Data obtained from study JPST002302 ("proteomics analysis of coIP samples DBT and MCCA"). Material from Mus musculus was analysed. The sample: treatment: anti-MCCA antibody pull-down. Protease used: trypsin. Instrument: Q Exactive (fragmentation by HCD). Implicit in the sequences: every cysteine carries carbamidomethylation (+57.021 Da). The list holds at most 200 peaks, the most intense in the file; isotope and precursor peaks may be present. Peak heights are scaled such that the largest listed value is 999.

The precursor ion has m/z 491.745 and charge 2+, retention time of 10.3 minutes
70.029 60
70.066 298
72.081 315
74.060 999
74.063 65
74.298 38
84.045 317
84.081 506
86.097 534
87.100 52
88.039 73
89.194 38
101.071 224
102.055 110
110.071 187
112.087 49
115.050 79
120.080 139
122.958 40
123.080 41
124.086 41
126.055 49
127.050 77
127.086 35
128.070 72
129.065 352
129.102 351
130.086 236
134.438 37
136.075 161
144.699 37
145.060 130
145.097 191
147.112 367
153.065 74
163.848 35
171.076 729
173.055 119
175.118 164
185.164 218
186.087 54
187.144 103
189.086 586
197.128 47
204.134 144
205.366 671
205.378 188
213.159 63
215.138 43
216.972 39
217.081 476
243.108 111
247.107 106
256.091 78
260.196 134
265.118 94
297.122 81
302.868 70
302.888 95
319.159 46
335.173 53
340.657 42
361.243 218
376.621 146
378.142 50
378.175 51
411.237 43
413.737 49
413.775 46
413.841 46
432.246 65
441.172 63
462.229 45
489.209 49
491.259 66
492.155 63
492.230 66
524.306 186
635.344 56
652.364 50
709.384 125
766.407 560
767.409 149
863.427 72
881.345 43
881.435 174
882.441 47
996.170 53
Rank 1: TDGGQYTLK - 99%
PTMs: none | Chemical formula: C42H67N11O16 | Monoisotopic mass: 981.4767 Da | Share of listed intensity explained: 51% | Cleavages seen: 8 of 8 | Species: Mus musculus | Residues the ladder does not order: none
Fragment matches:
y1 147.112
y2 260.196
y3 361.243
y4 524.306
y5 652.364
y6 709.384
y7 766.407
y8 881.435
b2 217.081
y1-H2O 129.102
y1-NH3 130.086
y5-NH3 635.344
y8-H2O 863.427
b3-H2O 256.091
b5-H2O 441.172
a1 74.060
a2 189.086
int. GGQ 243.108
Imm-Q-NH3 84.045
Imm-K-NH3 84.081
Imm-L/I 86.097
Imm-D 88.039
Imm-Q 101.071
Imm-Y 136.075
Imm-L/I iso1 87.100
y7 iso1 767.409
y8 iso1 882.441